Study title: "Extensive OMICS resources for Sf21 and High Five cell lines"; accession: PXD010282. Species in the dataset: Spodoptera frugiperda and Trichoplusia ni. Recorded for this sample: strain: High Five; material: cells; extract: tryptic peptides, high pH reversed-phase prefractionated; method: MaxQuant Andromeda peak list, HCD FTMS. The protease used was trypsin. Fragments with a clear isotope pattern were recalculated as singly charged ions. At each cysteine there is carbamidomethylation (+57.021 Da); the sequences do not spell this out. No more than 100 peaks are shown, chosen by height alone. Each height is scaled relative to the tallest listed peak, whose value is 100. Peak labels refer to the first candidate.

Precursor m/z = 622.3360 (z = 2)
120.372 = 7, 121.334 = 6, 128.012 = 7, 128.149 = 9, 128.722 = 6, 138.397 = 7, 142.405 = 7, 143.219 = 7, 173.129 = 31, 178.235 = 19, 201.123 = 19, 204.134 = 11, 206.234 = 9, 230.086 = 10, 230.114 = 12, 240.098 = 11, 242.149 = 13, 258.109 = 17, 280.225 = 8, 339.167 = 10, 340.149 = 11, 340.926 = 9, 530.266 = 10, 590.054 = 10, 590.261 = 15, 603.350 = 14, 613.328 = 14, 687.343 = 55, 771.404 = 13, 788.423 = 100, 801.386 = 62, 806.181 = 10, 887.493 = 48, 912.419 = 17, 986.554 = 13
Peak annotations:
204.134,y2
603.350,y6
788.423,y8
887.493,y9
986.554,y10
258.109,b2
771.404,y8-NH3
240.098,b2-H2O
339.167,b3-H2O
340.149,b3-NH3
230.114,a2
613.328,prec-H2O^2+
242.149,LQ internal
Peptide call: QEVVGQSALQGK
Confidence in the match: fairly confident
PTMs: none; Monoisotopic mass: 1242.6568 Da; Mass error: +0.5 ppm; Cleavages seen: 5 of 11; Source protein: Tether containing UBX domain for GLUT4 isoform X1 (LOC113495775, A0A7E5VQQ9); Location: 130-141; Species: Trichoplusia ni; Observed mass: 1242.657 Da